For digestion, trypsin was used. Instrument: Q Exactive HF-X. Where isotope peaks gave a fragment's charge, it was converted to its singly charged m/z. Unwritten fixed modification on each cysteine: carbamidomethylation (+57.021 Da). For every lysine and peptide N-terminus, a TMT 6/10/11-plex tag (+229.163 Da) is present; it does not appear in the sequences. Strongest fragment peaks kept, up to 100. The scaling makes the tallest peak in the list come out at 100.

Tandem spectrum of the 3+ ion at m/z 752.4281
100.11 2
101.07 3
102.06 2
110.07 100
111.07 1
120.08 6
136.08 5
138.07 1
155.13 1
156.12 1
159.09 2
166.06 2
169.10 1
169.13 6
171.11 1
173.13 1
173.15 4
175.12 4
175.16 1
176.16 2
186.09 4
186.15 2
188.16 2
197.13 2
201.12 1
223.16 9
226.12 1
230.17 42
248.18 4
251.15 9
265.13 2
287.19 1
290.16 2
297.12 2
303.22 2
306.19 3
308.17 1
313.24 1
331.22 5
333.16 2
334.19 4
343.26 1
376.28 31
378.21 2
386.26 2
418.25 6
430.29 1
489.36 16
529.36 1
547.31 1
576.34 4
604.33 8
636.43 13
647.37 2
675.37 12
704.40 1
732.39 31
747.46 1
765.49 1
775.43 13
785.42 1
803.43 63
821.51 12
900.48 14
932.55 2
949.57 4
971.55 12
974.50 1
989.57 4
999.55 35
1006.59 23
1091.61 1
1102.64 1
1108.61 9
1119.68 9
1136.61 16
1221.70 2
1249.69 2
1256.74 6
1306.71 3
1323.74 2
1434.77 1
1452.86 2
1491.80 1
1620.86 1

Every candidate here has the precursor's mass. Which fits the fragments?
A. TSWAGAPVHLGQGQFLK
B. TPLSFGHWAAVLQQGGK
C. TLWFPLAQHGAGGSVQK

TSWAGAPVHLGQGQFLK (A). b and y ions matched to peaks: 22 for A, 2 for B and 5 for C.

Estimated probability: 99%
Annotated peaks: 376.28 (y1), 489.36 (y2), 636.43 (y3), 821.51 (y5), 949.57 (y6), 1006.59 (y7), 1119.68 (y8), 1256.74 (y9), 1452.86 (y11), 331.22 (b1), 418.25 (b2), 604.33 (b3), 675.37 (b4), 732.39 (b5), 803.43 (b6), 900.48 (b7), 999.55 (b8), 1136.61 (b9), 1249.69 (b10), 1306.71 (b11), 1434.77 (b12), 1491.80 (b13), 747.46 (y4-NH3), 932.55 (y6-NH3), 989.57 (y7-NH3), 1102.64 (y8-NH3), 785.42 (b6-H2O), 303.22 (a1), 576.34 (a3), 647.37 (a4), 704.40 (a5), 775.43 (a6), 971.55 (a8), 1108.61 (a9), 1221.70 (a10), 169.10 (internal-AP), 169.13 (internal-PV-CO), 171.11 (internal-LG), 186.09 (internal-GQ), 197.13 (internal-PV), 223.16 (internal-HL-CO), 226.12 (internal-GAP), 251.15 (internal-HL), 308.17 (internal-HLG), 333.16 (internal-GQF), 334.19 (internal-PVH), 101.07 (imm Q), 110.07 (imm H), 120.08 (imm F), 159.09 (imm W), 230.17 (cleaved tag)